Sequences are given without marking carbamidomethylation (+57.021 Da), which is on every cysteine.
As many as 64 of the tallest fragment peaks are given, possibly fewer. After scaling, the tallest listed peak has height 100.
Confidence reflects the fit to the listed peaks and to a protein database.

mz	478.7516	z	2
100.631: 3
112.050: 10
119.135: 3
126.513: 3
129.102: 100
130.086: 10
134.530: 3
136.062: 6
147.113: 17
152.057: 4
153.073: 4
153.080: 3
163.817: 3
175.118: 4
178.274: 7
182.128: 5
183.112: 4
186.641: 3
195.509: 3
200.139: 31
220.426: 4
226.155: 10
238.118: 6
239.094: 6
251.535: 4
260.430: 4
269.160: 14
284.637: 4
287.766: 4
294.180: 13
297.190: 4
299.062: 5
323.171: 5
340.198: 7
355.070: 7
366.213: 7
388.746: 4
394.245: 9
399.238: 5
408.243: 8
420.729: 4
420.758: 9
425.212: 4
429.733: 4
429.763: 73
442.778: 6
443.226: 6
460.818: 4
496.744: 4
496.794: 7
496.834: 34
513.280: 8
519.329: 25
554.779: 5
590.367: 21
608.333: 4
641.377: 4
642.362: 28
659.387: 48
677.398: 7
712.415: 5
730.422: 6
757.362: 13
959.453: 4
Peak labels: {"y1-H2O": 129.102, "y1-NH3": 130.086, "y1": 147.113, "b2-H2O": 182.128, "b2-NH3": 183.112, "b2": 200.139, "internal-PK": 226.155, "b3-H3PO4": 269.160, "y2": 294.180, "internal-APK": 297.190, "b4-H3PO4": 340.198, "y7-H3PO4^2": 394.245, "parent-H3PO4^2": 429.763, "y4": 519.329, "y5": 590.367, "y6-H3PO4": 659.387, "b7-H3PO4": 712.415, "y6": 757.362}
Peptide call: AKS[+79.9663]APKFK (prob. 0.99)
Chemical formula: C41H70N11O13P | Mass error: -0.6 ppm | Bonds covered: 5 of 7 | Measured neutral mass: 955.489 Da | Order taken from the database: A1-K2, P5-K6

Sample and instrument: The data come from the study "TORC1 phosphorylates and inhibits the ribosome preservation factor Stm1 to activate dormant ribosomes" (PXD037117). Organisms in this study: Saccharomyces cerevisiae and Homo sapiens. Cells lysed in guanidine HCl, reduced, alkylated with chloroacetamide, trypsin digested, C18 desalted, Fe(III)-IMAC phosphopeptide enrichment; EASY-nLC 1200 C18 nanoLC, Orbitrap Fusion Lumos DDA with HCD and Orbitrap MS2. The sample: extract: phosphopeptides (Fe(III)-IMAC enrichment). Instrument: Orbitrap Fusion Lumos.